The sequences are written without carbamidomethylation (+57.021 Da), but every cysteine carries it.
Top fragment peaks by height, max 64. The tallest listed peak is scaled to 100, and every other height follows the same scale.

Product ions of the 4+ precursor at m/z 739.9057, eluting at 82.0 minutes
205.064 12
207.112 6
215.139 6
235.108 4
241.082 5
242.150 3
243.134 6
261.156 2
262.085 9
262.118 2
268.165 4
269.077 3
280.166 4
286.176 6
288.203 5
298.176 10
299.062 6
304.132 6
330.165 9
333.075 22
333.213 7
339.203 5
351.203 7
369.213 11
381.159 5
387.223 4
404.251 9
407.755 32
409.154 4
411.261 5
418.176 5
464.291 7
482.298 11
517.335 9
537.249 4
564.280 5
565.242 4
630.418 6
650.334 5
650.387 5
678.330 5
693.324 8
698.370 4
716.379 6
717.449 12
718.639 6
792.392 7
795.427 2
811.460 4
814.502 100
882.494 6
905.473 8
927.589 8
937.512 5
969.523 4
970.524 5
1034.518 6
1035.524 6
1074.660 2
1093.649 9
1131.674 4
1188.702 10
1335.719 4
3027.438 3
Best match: ALTTITDLASM(ox)FALGVM(ox)GGFIPSILASVK [firm, 99%]
Mods: oxidation on M11 and oxidation on M17 | Monoisotopic mass: 2955.5701 Da | Precursor mass error: +8.0 ppm | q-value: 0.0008 | Residues whose order the peaks leave open: A1-T3, I5-D7, L8-V16, S27-K29
Interpreted peaks:
| m/z | ion |
|---|---|
| 205.06 | int. M(ox)G |
| 215.14 | int. LT |
| 242.15 | int. ALG |
| 262.09 | int. M(ox)GG |
| 262.12 | int. GGF |
| 268.17 | b3-H2O+ |
| 280.17 | int. IPS-H2O |
| 286.18 | b3+ |
| 298.18 | int. IPS |
| 304.13 | int. GVM(ox) |
| 330.17 | int. ITD |
| 333.21 | y3+ |
| 369.21 | b4-H2O+ |
| 387.22 | b4+ |
| 404.25 | y4+ |
| 407.76 | y8++ |
| 409.15 | int. M(ox)GGF |
| 411.26 | int. IPSI |
| 482.30 | b5-H2O+ |
| 517.34 | y5+ |
| 630.42 | y6+ |
| 698.37 | b7-H2O+ |
| 716.38 | b7+ |
| 717.45 | y7+ |
| 811.46 | b8-H2O+ |
| 814.50 | y8+ |
| 882.49 | b9-H2O+ |
| 927.59 | y9+ |
| 969.52 | b10-H2O+ |
| 970.52 | b10-H2O+ isotope |
| 1074.66 | y10+ |
| 1131.67 | y11+ |
| 1188.70 | y12+ |
| 1335.72 | y13+ |

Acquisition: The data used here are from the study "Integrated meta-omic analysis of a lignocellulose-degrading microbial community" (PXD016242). Sample details: organism: SEM1b microbial consortium (Ruminiclostridium thermocellum, Coprothermobacter proteolyticus, Methanothermobacter thermautotrophicus and others); material: cells from culture; medium: spruce cellulose medium; time: 23 h. Digestion: trypsin. Recorded with HCD fragmentation (instrument: Q Exactive).